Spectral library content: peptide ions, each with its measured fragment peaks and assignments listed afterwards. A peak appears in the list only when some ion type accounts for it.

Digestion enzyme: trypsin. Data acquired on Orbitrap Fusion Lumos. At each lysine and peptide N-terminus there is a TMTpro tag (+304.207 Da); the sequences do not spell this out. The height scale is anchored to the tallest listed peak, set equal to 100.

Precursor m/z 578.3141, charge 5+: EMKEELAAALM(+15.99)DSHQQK
305.214 12 intact tag
436.230 8 y8+++
451.319 100 y1+
499.303 28 b3++
563.822 22 b4++
597.294 13 y7++
628.343 77 b5++
653.840 17 y8++
684.886 18 b6++
720.407 21 b7++
755.920 8 b8++
760.393 9 y11++
Conf.: near certain, 99%

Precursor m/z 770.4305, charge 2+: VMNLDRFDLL
305.214 22 intact tag
376.287 36 a1+
404.282 82 b1+
517.291 20 b6++
535.322 30 b2+
646.353 10 y5-NH3+
648.341 70 b8++
649.361 39 b3+
663.381 100 y5+
877.475 31 b5+
878.477 33 b5+ iso1
891.489 8 y7+
1005.530 8 y8+
1016.550 12 b6-NH3+
1136.576 27 y9+
Conf.: near certain, 99%

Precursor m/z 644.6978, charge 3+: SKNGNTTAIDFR
175.119 9 y1+
305.160 6 y2-NH3+
305.214 5 intact tag
322.187 100 y2+
469.801 3 b3++
555.332 7 b5++
656.378 8 b7++
691.897 8 b8++
805.953 15 b10++
806.451 17 b10++ iso1
994.497 4 y9+
Conf.: near certain, 99%

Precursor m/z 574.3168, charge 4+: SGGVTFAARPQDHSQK
110.071 26 immonium H
120.081 18 immonium F
216.098 3 int(SQ)
225.098 3 int(HS)
305.214 11 intact tag
341.145 3 int(PQD)
392.246 3 b1+
393.232 4 y4-H2O++
402.238 5 y4++
449.268 4 b2+
451.319 49 y1+
506.288 59 b3+
562.352 14 y2-NH3+
569.815 13 precursor-H2O++++
570.064 22 precursor-NH3++++
579.377 22 y2+
605.356 39 b4+
666.409 31 y3+
685.876 12 y9++
688.394 11 b5-H2O+
706.405 24 b5+
721.393 22 y10++
746.396 100 b12++
794.929 22 y11++
803.469 10 y4+
814.927 12 b13++
836.944 5 y12-NH3++
845.454 21 y12++
952.004 7 y15++
952.509 10 y15++ iso1
1143.607 4 y7+
Conf.: near certain, 99%

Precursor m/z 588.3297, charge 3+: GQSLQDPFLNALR
120.081 4 immonium F
175.119 10 y1+
217.133 13 int(PF-CO)
244.092 10 int(QD)
245.128 10 int(PF)
299.171 5 int(LNA)
305.214 3 intact tag
357.175 3 int(LQD)
358.212 4 int(PFL)
359.240 4 y3+
360.155 4 int(DPF)
362.235 20 b1+
415.747 9 y7++
456.254 4 y4-NH3+
462.298 8 a2+
472.254 3 int(PFLN)
473.283 18 y4+
490.293 42 b2+
543.291 4 int(PFLNA)
549.331 12 a3+
559.315 36 b3-H2O+
569.341 3 y5-NH3+
577.325 89 b3+
586.365 30 y5+
656.374 2 int(PFLNAL)
662.415 10 a4+
672.401 6 b4-H2O+
690.408 26 b4+
716.405 2 y6-NH3+
733.433 25 y6+
813.462 6 y7-NH3+
818.469 6 b5+
830.486 100 y7+
928.493 3 y8-NH3+
933.493 12 b6+
945.511 13 y8+
1056.540 5 y9-NH3+
1073.572 9 y9+
Conf.: near certain, 99%